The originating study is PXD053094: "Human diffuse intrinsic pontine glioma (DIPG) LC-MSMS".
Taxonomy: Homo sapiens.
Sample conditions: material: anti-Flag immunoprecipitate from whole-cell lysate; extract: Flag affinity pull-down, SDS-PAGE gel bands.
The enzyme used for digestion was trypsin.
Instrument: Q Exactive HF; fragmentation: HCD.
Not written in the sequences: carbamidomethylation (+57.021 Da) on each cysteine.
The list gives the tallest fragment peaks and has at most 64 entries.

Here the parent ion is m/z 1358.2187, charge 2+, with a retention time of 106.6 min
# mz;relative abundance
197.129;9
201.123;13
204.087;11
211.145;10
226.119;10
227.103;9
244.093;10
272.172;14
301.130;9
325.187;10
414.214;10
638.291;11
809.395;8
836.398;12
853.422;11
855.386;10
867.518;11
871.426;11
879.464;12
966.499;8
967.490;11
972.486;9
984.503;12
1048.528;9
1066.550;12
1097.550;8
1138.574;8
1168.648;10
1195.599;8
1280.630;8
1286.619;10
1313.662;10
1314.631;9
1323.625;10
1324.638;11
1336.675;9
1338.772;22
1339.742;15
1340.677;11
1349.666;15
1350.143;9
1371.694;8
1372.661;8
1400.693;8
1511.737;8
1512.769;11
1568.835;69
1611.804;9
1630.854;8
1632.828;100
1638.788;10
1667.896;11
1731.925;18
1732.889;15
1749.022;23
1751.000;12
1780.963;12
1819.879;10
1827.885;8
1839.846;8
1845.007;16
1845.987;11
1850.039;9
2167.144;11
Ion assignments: 638.291 [y5] | 1323.625 [y11] | 1632.828 [y14] | 1731.925 [y15] | 1845.007 [y16] | 301.130 [b2] | 414.214 [b3] | 871.426 [b7] | 984.503 [b8] | 1048.528 [y9-H2O] | 1568.835 [y14-CH4SO] | 1667.896 [y15-CH4SO] | 853.422 [b7-H2O] | 966.499 [b8-H2O] | 967.490 [b8-NH3] | 1066.550 [b9-NH3] | 1349.666 [precursor-NH3 2+] | 1324.638 [y11 13C]
Top candidate: NWINETILVPLVQEIESVSTQM[Oxidation]R
Match probability: 0.90
Other candidates: n/a
PTMs: oxidation on M22
Elemental formula: C119H195N31O39S
Theoretical neutral mass: 2714.3949 Da
Bonds covered: 7 of 22
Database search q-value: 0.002
Species: Homo sapiens
Order taken from the database: N1-W2, N4-I7, P10-V12, Q13-V18, S19-R23